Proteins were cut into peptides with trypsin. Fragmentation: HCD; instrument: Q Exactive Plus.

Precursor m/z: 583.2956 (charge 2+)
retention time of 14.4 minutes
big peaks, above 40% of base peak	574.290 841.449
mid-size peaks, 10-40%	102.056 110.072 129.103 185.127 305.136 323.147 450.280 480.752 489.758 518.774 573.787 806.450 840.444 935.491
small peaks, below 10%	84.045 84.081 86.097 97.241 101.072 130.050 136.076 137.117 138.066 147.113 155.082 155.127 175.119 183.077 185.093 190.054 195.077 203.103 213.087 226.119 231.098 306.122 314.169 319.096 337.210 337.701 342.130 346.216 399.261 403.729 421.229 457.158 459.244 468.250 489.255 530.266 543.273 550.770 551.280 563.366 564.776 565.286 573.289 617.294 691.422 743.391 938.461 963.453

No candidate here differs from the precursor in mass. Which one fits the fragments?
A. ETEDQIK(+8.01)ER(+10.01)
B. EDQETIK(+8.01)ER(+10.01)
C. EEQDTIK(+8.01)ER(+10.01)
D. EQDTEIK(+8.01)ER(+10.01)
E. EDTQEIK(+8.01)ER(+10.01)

The answer is A, ETEDQIK(+8.01)ER(+10.01). Matched b and y ions per candidate: 12 for A, 5 for B, 5 for C, 5 for D and 5 for E.

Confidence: very strong, 99%
Explained peaks:
574.29	prec-H2O^2+
185.13	y1
450.28	y3
102.06	a1
935.49	y7
518.77	y8^2+
806.45	y6
691.42	y5
468.25	y7^2+
314.17	y2
84.05	immonium E-H2O
563.37	y4
86.10	immonium L/I
403.73	y6^2+
213.09	b2-H2O
231.10	b2
346.22	y5^2+
203.10	a2
101.07	immonium Q
337.70	y5-NH3^2+
337.21	y5-H2O^2+
459.24	y7-H2O^2+
457.16	b4-H2O
963.45	b8-H2O
342.13	b3-H2O